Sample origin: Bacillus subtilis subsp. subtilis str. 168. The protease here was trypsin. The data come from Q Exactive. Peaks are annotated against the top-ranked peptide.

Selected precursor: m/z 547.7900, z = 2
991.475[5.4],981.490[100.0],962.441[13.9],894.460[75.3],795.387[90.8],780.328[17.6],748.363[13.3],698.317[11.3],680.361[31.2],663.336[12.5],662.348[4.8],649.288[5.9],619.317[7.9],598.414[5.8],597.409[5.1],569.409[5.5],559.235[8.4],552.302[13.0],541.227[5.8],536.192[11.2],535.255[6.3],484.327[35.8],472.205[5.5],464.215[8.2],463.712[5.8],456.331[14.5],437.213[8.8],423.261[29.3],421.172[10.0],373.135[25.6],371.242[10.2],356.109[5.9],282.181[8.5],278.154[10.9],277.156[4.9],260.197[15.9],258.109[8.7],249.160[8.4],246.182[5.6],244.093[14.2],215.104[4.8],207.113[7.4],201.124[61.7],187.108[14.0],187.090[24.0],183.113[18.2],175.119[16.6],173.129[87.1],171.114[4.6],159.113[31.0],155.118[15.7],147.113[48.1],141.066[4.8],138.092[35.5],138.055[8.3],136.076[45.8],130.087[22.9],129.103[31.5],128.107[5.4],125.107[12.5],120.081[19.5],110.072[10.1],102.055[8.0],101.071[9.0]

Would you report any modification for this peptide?
No, none.

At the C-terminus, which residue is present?
K, that is, lysine.

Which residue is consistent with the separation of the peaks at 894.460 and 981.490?
That is a gap of 87.030, so it matches serine (S) (residue mass 87.032).

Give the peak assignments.
147.113 [y1] | 260.197 [y2] | 423.261 [y3] | 552.302 [y4] | 680.361 [y5] | 795.387 [y6] | 894.460 [y7] | 981.490 [y8] | 201.124 [b2] | 129.103 [y1-H2O] | 130.087 [y1-NH3] | 662.348 [y5-H2O] | 663.336 [y5-NH3] | 183.113 [b2-H2O] | 282.181 [b3-H2O] | 173.129 [a2] | 159.113 [int(SV-CO)] | 187.108 [int(SV)] | 215.104 [int(VD)] | 244.093 [int(DQ)] | 249.160 [int(YL-CO)] | 258.109 [int(QE)] | 277.156 [int(YL)] | 373.135 [int(DQE)] | 421.172 [int(QEY)] | 472.205 [int(VDQE)] | 101.071 [immonium Q] | 102.055 [immonium E] | 136.076 [immonium Y]

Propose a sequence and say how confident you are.
LSVDQEYLK (firm)

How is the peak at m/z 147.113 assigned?
Ion y1 is the peak at m/z 147.113: the last residue (K), charge 1+.